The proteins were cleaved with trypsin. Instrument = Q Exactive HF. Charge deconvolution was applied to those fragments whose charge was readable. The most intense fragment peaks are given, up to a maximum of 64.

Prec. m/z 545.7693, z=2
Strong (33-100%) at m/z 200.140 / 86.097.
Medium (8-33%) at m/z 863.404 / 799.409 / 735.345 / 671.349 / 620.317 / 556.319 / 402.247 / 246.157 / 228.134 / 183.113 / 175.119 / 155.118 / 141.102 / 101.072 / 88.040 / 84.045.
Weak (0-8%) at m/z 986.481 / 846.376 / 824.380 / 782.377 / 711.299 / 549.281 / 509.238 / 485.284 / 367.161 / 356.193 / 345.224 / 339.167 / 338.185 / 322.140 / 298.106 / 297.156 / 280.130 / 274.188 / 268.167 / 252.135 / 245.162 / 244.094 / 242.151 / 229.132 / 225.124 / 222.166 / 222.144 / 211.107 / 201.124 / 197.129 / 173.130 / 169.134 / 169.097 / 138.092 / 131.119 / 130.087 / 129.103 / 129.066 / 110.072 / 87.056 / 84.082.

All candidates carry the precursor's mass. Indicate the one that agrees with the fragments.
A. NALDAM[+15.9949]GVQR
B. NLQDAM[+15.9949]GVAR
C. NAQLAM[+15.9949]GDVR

Answer: B

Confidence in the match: 99%
Peaks accounted for: 84.045 Imm-Q-NH3; 86.097 Imm-L/I; 87.056 a1; 88.040 Imm-D; 101.072 Imm-Q; 175.119 y1; 200.140 a2; 211.107 b2-NH3; 228.134 b2; 229.132 y2-NH3; 242.151 internal LQ; 244.094 internal QD; 246.157 y2; 338.185 b3-H2O; 339.167 b3-NH3; 345.224 y3; 356.193 b3; 402.247 y4; 485.284 y5-CH4SO; 549.281 y5; 556.319 y6-CH4SO; 620.317 y6; 671.349 y7-CH4SO; 735.345 y7; 799.409 y8-CH4SO; 846.376 y8-NH3; 863.404 y8